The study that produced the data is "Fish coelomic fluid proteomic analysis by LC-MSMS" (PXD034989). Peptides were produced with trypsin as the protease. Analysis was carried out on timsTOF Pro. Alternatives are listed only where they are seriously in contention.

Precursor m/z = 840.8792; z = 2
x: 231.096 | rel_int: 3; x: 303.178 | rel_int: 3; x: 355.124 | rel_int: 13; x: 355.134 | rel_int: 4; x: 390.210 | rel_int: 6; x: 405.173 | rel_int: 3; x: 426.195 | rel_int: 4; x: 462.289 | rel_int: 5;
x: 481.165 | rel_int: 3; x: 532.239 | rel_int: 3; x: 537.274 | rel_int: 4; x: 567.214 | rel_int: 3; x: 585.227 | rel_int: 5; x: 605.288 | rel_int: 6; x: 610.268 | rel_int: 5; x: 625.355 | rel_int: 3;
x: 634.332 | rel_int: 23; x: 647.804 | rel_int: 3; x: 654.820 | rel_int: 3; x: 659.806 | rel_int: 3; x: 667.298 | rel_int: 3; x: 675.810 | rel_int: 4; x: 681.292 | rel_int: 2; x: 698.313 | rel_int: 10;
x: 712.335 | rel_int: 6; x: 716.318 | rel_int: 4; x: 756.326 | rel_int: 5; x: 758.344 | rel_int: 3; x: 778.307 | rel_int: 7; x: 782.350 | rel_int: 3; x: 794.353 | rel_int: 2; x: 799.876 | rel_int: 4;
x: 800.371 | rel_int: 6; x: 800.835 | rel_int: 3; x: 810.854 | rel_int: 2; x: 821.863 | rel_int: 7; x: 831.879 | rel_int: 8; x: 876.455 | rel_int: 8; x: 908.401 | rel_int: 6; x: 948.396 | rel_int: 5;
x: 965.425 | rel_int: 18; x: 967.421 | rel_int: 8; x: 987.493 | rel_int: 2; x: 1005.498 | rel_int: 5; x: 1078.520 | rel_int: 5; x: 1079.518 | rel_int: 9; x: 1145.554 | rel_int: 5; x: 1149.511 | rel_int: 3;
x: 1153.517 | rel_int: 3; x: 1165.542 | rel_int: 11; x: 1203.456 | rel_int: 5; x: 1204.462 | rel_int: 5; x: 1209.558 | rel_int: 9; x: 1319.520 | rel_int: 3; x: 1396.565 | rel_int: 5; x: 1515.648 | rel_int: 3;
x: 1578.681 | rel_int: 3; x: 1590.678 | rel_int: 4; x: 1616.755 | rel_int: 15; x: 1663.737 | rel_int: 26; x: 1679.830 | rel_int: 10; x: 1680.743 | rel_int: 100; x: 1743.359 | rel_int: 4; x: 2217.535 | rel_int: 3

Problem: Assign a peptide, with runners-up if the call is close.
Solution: AGSDGQSIGNC(cam)PFSQR
Estimated confidence: highly likely

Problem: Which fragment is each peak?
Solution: 303.178 = y2, 390.210 = y3, 537.274 = y4, 585.227 = b7-H2O, 634.332 = y5, 667.298 = y12-NH3^2, 675.810 = y12^2, 698.313 = b8-H2O, 716.318 = b8, 756.326 = b9-NH3, 794.353 = y6, 831.879 = precursor-H2O^2, 908.401 = y7, 948.396 = y8-NH3, 965.425 = y8, 1078.520 = y9, 1165.542 = y10, 1680.743 = precursor